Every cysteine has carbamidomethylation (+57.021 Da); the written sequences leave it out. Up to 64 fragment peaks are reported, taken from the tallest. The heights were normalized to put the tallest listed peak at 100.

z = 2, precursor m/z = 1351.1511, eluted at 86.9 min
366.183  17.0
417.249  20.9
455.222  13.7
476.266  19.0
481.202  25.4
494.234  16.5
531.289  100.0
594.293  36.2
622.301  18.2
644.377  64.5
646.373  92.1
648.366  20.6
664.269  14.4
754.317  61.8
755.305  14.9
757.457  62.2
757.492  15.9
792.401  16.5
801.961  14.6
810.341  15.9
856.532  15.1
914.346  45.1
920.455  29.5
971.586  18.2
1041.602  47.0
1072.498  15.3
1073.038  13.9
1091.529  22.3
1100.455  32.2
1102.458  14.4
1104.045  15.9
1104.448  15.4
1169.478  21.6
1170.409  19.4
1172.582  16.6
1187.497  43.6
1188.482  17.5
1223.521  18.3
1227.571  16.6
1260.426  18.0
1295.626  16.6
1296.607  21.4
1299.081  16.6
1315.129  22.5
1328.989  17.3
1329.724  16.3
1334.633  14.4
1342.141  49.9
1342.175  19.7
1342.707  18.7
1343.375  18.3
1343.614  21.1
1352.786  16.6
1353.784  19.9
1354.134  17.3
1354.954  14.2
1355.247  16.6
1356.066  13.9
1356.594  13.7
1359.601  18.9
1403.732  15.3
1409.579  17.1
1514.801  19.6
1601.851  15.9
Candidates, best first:
#1 IHDDLCCSVSGITSDANVLINELR, firm
Mods: only the fixed ones; Precursor mass error: +1.1 ppm; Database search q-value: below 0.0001
Peak assignments:
m/z 531.29: y4+
m/z 644.38: y5+
m/z 757.46: y6+
m/z 754.32: b6+
m/z 1342.14: precursor-H2O++
m/z 1041.60: y9+
m/z 914.35: b7+
m/z 1187.50: b10+
m/z 594.29: b5+
m/z 1100.46: b9+
m/z 481.20: b4+
m/z 1169.48: b10-H2O+
m/z 417.25: y3+
m/z 1514.80: y14+
m/z 366.18: b3+
m/z 1601.85: y15+
m/z 856.53: y7+

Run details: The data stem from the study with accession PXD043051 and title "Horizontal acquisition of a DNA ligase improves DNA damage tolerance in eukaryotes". The sample was obtained from Adineta vaga. Protein digestion was performed with trypsin. Data were collected on timsTOF Pro.